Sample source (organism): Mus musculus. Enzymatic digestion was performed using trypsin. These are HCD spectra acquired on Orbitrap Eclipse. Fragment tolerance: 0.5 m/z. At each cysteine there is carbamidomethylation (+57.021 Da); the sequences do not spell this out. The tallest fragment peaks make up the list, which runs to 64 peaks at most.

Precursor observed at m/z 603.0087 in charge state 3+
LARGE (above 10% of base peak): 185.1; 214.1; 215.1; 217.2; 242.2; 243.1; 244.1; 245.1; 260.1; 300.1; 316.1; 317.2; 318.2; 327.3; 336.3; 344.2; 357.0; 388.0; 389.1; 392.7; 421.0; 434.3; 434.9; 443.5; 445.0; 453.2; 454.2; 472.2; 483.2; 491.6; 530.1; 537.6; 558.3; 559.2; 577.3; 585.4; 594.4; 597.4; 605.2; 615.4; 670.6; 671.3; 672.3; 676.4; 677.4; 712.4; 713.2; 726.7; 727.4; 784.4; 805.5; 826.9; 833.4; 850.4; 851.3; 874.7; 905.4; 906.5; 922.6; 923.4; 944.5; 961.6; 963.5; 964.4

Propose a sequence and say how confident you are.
{"RTYHILTPLPPEELK": "firm, 99%"}

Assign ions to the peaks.
  260.1 y2
  389.1 y3
  615.4 y5
  712.4 y6
  922.6 y8
  558.3 b4
  671.3 b5
  336.3 b5++
  784.4 b6
  443.5 b7++
  242.2 y2-H2O
  243.1 y2-NH3

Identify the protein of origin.
Polynucleotide 5'-hydroxyl-kinase NOL9 (Nol9, Q3TZX8), residues 636 to 650.

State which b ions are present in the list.
b4, b5, b6 and b7.